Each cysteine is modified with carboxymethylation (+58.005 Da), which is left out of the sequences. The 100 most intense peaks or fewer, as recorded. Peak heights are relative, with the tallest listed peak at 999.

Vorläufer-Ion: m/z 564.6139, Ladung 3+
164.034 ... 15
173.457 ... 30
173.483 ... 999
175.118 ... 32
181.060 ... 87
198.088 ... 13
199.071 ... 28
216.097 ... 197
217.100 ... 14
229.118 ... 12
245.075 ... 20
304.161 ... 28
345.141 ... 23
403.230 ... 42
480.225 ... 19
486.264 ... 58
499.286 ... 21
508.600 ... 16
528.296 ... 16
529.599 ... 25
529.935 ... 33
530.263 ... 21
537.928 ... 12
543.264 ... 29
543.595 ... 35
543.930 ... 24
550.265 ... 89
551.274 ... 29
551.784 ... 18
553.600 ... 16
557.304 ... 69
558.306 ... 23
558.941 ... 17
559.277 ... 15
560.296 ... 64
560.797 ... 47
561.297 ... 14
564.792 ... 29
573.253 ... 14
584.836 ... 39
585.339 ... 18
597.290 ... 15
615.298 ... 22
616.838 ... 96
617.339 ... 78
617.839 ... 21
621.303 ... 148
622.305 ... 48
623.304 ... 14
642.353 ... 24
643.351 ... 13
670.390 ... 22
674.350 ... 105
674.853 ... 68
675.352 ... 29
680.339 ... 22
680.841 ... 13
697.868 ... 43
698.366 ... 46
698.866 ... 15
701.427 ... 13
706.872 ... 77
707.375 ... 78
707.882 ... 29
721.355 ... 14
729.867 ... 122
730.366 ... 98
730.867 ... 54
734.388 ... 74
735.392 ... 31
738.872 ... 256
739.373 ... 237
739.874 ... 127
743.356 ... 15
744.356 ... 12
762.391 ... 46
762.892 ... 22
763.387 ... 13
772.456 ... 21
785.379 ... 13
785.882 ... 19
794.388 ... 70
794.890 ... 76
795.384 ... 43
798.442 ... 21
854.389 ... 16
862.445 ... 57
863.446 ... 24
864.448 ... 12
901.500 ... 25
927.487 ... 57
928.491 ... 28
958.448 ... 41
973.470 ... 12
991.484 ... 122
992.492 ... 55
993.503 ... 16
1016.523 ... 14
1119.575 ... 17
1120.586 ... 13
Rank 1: SQEDLKEQLAM(ox)VER
How sure: 99%
PTMs: oxidation on M11
Error: +0.2 ppm
Intensity explained: 64%
Bond coverage: 12 of 13
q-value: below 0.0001
Residues the ladder does not order: S1-Q2
Interpreted peaks:
* 175.118 = y1
* 304.161 = y2
* 403.230 = y3
* 550.265 = y4
* 621.303 = y5
* 734.388 = y6
* 862.445 = y7
* 991.484 = y8
* 1119.575 = y9
* 560.296 = y9 2+
* 616.838 = y10 2+
* 674.350 = y11 2+
* 738.872 = y12 2+
* 216.097 = b2
* 345.141 = b3
* 573.253 = b5
* 958.448 = b8
* 486.264 = y4-CH4SO
* 557.304 = y5-CH4SO
* 670.390 = y6-CH4SO
* 798.442 = y7-CH4SO
* 927.487 = y8-CH4SO
* 973.470 = y8-H2O
* 528.296 = y9-CH4SO 2+
* 551.784 = y9-NH3 2+
* 584.836 = y10-CH4SO 2+
* 642.353 = y11-CH4SO 2+
* 706.872 = y12-CH4SO 2+
* 729.867 = y12-H2O 2+
* 794.388 = y13-NH3 2+
* 198.088 = b2-H2O
* 199.071 = b2-NH3
* 558.941 = precursor-NH3 3+
* 229.118 = int DL
* 245.075 = int ED
* 499.286 = int LKEQ
* 217.100 = b2 iso1
* 558.306 = y5-CH4SO iso1
* 559.277 = precursor-NH3 3+ iso1
* 560.797 = y9 2+ iso1
* 561.297 = y9 2+ iso2
* 585.339 = y10-CH4SO 2+ iso1
* 617.339 = y10 2+ iso1
* 617.839 = y10 2+ iso2
* 622.305 = y5 iso1
* 623.304 = y5 iso2
* 674.853 = y11 2+ iso1
* 675.352 = y11 2+ iso2
* 707.375 = y12-CH4SO 2+ iso1
* 707.882 = y12-CH4SO 2+ iso2
* 730.366 = y12-H2O 2+ iso1
* 730.867 = y12-H2O 2+ iso2
* 735.392 = y6 iso1
* 739.373 = y12 2+ iso1
* 739.874 = y12 2+ iso2
* 794.890 = y13-NH3 2+ iso1
* 863.446 = y7 iso1
* 864.448 = y7 iso2
* 928.491 = y8-CH4SO iso1
* 992.492 = y8 iso1
* 993.503 = y8 iso2
* 1120.586 = y9 iso1

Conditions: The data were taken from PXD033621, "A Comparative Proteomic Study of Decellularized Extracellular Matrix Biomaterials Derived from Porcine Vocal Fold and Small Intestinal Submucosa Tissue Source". Species of origin: Sus scrofa. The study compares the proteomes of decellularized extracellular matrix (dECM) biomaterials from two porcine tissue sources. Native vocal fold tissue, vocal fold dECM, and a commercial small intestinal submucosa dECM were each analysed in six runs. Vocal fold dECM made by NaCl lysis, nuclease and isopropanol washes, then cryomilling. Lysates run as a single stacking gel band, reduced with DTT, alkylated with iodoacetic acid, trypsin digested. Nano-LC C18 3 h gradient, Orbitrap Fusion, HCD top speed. Digestion was done with trypsin. Which instrument? Orbitrap Fusion.